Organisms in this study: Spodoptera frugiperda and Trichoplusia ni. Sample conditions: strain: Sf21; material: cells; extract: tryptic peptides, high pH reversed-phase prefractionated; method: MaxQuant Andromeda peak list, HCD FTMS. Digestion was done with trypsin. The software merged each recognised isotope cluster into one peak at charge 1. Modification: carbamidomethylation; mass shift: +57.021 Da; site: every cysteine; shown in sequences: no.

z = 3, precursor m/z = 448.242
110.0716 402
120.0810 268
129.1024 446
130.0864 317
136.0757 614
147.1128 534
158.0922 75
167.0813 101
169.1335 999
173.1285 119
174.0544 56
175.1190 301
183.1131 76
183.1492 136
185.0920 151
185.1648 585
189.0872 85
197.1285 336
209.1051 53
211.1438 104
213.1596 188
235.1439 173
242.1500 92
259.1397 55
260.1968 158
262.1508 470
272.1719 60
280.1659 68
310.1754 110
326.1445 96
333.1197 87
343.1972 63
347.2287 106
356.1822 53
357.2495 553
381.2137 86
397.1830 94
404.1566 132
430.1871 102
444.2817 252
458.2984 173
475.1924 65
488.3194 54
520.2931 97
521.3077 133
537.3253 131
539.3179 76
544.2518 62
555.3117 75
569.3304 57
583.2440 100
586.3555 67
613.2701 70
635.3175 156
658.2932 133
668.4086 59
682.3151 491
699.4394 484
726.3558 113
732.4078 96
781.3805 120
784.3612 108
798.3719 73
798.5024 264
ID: TSHAFNLQPSIK
Certainty: confident
PTMs: none; Formula: C60H95N17O18; Bond coverage: 9 of 11; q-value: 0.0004; Neutral mass: 1341.704 Da
Annotation:
- 110.0716: imm H
- 120.0810: imm F
- 129.1024: y1-H2O
- 130.0864: y1-NH3
- 147.1128: y1
- 189.0872: b2
- 260.1968: y2
- 326.1445: b3
- 347.2287: y3
- 397.1830: b4
- 444.2817: y4
- 544.2518: b5
- 555.3117: y5-NH3
- 658.2932: b6